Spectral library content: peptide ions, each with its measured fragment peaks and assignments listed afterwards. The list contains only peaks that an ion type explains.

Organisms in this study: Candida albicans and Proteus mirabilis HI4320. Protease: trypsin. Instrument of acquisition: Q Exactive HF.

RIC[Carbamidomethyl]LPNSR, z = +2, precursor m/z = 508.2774
157.109 [353] [y1-H2O], 158.092 [468] [y1-NH3], 175.119 [961] [y1], 183.149 [315] [internal LP-CO],
211.143 [136] [internal LP], 212.103 [312] [internal PN], 242.197 [158] [a2], 245.124 [203] [y2-NH3],
253.164 [272] [b2-NH3], 262.150 [154] [y2], 270.192 [102] [b2], 274.122 [135] [internal IC[Carbamidomethyl]],
299.134 [191] [internal PNS], 359.167 [133] [y3-NH3], 371.173 [185] [internal C[Carbamidomethyl]LP], 413.198 [384] [b3-NH3],
430.224 [525] [b3], 456.218 [409] [y4-NH3], 473.246 [592] [y4], 499.764 [762] [precursor-NH3²⁺],
515.312 [968] [a4], 526.280 [375] [b4-NH3], 543.307 [1000] [b4], 586.331 [274] [y5],
737.373 [180] [b6-NH3], 746.360 [645] [y6], 754.404 [421] [b6], 813.439 [212] [a7],
824.409 [96] [b7-NH3], 841.436 [151] [b7], 842.423 [209] [y7-NH3], 859.445 [620] [y7]
Probability correct: 99%

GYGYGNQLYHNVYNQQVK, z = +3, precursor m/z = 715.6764
129.102 [99] [y1-H2O], 130.087 [59] [y1-NH3], 136.076 [1000] [immonium Y], 147.113 [78] [y1],
172.072 [19] [internal GN], 193.097 [746] [a2], 200.138 [24] [internal QV-CO], 221.092 [173] [b2],
228.134 [20] [internal QV], 242.151 [18] [internal QL], 243.107 [64] [internal NQ], 246.181 [54] [y2],
250.118 [19] [a3], 252.108 [31] [internal HN], 257.124 [22] [internal QQ], 278.113 [101] [b3],
300.128 [60] [internal GNQ], 335.134 [17] [internal YGN], 356.190 [18] [internal NQL], 357.214 [27] [y3-NH3],
371.168 [28] [internal NQQ], 374.238 [18] [y3], 406.171 [23] [internal YNQ], 415.172 [19] [internal YHN],
485.277 [20] [y4-NH3], 514.239 [30] [internal YHNV], 616.347 [29] [y5], 779.404 [52] [y6],
992.513 [47] [y8], 1275.622 [17] [y10-NH3]
Probability correct: 99%